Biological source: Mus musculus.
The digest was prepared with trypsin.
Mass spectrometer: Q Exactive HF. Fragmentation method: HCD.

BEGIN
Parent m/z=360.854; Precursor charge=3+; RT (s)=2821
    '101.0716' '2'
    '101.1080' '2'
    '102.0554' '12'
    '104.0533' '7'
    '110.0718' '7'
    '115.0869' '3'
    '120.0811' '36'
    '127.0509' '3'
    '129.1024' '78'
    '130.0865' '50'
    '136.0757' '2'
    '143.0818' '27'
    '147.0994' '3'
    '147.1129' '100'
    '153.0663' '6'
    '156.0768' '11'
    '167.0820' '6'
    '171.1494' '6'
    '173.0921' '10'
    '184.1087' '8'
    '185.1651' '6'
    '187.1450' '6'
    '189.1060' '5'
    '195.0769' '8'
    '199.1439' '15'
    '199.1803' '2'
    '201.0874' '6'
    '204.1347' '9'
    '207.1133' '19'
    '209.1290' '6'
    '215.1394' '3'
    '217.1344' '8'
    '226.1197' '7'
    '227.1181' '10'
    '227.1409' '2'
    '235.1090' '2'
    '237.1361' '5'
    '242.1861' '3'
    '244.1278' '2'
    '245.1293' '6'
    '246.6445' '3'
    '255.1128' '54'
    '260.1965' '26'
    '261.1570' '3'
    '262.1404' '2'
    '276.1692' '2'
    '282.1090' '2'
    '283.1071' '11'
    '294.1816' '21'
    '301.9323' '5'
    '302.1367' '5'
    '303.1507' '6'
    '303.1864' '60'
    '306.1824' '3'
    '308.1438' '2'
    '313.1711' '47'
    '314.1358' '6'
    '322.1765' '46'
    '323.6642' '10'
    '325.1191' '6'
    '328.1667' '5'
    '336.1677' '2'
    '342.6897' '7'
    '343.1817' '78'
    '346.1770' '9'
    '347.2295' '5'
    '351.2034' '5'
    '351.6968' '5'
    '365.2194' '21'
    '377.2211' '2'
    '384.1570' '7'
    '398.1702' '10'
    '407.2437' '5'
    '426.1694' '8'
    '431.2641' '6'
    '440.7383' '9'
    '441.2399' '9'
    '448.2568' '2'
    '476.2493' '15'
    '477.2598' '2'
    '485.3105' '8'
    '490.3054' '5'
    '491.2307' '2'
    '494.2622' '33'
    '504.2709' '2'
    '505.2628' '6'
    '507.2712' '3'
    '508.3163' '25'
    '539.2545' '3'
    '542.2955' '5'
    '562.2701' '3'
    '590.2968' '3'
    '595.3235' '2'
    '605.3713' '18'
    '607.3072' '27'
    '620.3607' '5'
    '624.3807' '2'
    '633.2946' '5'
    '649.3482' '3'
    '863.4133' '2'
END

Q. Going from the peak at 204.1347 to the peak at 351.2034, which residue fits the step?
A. The match is phenylalanine (F): gap 147.0687, residue mass 147.0684.

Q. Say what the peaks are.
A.
imm K 101.1080
imm E 102.0554
imm F 120.0811
y1-H2O 129.1024
y1-NH3 130.0865
y1 147.1129
a2 173.0921
b2 201.0874
y2 204.1347
b4-NH3(2+) 235.1090
a3 302.1367
y3 351.2034
y7(2+) 440.7383
y7(2+) isotope 441.2399
y4 448.2568
y8(2+) 505.2628
y5 595.3235
b5 633.2946

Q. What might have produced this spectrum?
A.
* AEERFPFGK: 99%

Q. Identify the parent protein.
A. Adenylate cyclase type 9 (Adcy9, P51830), residues 1318 to 1326.

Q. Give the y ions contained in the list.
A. y1, y2, y3, y4, y5, y7 and y8.

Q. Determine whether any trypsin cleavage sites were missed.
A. 1 skipped, after R4.